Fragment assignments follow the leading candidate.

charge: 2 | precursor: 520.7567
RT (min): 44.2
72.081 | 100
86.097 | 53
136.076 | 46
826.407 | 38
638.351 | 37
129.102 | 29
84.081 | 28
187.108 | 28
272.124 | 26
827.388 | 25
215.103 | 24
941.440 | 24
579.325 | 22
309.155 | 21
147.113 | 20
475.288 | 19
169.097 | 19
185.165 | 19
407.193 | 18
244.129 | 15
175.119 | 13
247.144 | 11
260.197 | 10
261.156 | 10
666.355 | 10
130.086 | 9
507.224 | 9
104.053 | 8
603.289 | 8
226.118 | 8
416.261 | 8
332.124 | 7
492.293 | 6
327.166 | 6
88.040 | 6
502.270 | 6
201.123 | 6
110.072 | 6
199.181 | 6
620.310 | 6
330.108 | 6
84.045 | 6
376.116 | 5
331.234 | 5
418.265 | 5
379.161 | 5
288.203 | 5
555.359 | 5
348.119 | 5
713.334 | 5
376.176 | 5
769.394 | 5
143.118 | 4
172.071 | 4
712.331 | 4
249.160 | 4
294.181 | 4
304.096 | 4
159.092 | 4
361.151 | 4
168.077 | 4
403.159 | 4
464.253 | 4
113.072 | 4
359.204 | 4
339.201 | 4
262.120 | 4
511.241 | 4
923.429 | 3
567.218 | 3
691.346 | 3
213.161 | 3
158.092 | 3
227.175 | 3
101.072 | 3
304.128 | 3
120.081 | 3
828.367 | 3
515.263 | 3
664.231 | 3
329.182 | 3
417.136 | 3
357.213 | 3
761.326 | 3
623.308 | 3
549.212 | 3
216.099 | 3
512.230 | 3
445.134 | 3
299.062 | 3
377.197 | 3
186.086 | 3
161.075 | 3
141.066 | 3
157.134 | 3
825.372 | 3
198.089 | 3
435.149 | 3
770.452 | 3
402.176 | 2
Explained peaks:
- 147.113: y1 +K
- 260.197: y2 +I
- 331.234: y3 +A
- 418.265: y4 +S
- 475.288: y5 +G
- 638.351: y6 +Y
- 769.394: y7 +M
- 826.407: y8 +G
- 941.440: y9 +D
- 215.103: b2 +VD
- 272.124: b3 +G
- 129.102: y1-H2O
- 130.086: y1-NH3
- 923.429: y9-H2O
- 187.108: a2
- 244.129: a3
- 198.089: internal GSA-H2O
- 216.099: internal GSA
- 304.096: internal DGM
- 329.182: internal GSAI
- 379.161: internal YGSA
- 72.081: immonium V
- 84.081: immonium K-NH3
- 86.097: immonium L/I
- 88.040: immonium D
- 104.053: immonium M
- 136.076: immonium Y
Putative IDs: {"VDGMYGSAIK": "confident"}
Mods: none
Elemental formula: C45H73N11O15S
Calculated mass: 1039.5008 Da
Error: -1.9 ppm
Matched intensity: 57%
Bond coverage: 9 of 9
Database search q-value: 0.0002
Protein match: Peptidase family M49 (PBR_0117, D8DXT4)
Order not shown by the fragments: none

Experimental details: Source organism: Segatella baroniae B14. Experimental condition: strain: B14; material: cells; medium: M2-B. The digestion used trypsin. Instrument used: Q Exactive HF. Fragmentation used: HCD.